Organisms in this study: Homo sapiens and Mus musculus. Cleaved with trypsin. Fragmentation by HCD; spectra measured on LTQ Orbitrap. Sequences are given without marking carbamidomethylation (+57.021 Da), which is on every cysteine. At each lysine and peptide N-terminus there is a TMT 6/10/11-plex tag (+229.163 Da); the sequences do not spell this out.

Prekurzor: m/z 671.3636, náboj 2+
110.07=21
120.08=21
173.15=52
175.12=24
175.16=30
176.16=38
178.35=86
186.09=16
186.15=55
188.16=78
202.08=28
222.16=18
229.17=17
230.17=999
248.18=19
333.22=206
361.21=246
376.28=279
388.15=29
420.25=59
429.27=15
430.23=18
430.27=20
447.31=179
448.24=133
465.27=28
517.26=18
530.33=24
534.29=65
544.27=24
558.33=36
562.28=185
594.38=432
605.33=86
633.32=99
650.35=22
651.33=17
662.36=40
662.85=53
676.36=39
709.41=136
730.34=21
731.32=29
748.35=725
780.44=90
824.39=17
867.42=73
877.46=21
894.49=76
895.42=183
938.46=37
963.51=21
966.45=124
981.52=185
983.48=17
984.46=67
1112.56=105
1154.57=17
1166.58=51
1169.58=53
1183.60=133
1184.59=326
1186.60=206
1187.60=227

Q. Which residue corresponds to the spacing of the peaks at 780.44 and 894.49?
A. Subtraction gives 114.05, which matches the residue mass of asparagine (N) (114.04).

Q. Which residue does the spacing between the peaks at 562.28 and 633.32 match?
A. The residue mass of alanine (A) is 71.04, which matches the gap of 71.04.

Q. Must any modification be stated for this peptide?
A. No, nothing to report.

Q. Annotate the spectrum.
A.
m/z 376.28: y1
m/z 447.31: y2
m/z 594.38: y3
m/z 709.41: y4
m/z 780.44: y5
m/z 894.49: y6
m/z 981.52: y7
m/z 361.21: b1
m/z 448.24: b2
m/z 562.28: b3
m/z 633.32: b4
m/z 748.35: b5
m/z 895.42: b6
m/z 966.45: b7
m/z 877.46: y6-NH3
m/z 963.51: y7-H2O
m/z 430.23: b2-H2O
m/z 544.27: b3-H2O
m/z 730.34: b5-H2O
m/z 731.32: b5-NH3
m/z 333.22: a1
m/z 420.25: a2
m/z 534.29: a3
m/z 605.33: a4
m/z 867.42: a6
m/z 938.46: a7
m/z 662.36: p-H2O++
m/z 662.85: p-NH3++
m/z 186.09: internal-NA
m/z 202.08: internal-SN
m/z 388.15: internal-SNAD
m/z 120.08: immonium F
m/z 230.17: whole tag

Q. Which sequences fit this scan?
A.
1. MSNADFAK, near certain, 99%